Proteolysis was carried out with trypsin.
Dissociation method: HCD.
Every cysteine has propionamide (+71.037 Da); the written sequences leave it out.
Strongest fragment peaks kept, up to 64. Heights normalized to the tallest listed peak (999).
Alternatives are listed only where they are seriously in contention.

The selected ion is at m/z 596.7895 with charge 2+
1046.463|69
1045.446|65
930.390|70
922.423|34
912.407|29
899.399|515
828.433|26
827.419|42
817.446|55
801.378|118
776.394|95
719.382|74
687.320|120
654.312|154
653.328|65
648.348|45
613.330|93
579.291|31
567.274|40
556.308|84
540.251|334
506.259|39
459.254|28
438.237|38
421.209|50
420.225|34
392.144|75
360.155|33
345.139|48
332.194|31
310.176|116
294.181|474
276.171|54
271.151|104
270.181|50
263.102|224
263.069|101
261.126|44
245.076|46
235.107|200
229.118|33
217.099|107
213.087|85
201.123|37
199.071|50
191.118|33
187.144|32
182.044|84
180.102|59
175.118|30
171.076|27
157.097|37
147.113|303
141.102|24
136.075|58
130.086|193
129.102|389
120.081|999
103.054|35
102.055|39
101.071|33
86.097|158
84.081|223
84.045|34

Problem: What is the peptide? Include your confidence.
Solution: GGRPGDFPDFK
Assignment confidence: 99%

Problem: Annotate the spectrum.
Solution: imm. K-NH3 = 84.081 | imm. F = 120.081 | y1-H2O+ = 129.102 | y1-NH3+ = 130.086 | y1+ = 147.113 | int. PD = 213.087 | b3+ = 271.151 | y2-H2O+ = 276.171 | y2+ = 294.181 | int. DFP = 360.155 | y4+ = 506.259 | b6+ = 540.251 | y5+ = 653.328 | b7+ = 687.320 | b9+ = 899.399 | y8+ = 922.423 | b10+ = 1046.463
Likely interfering peptide: FDEFSEQYK/2 at m/z 596.76, with b2+ = 263.102 | y2+ = 310.176 | b3+ = 392.144 | y3+ = 438.237 | y4+ = 567.274 | y5+ = 654.312 | y6+ = 801.378 | y8+ = 1045.446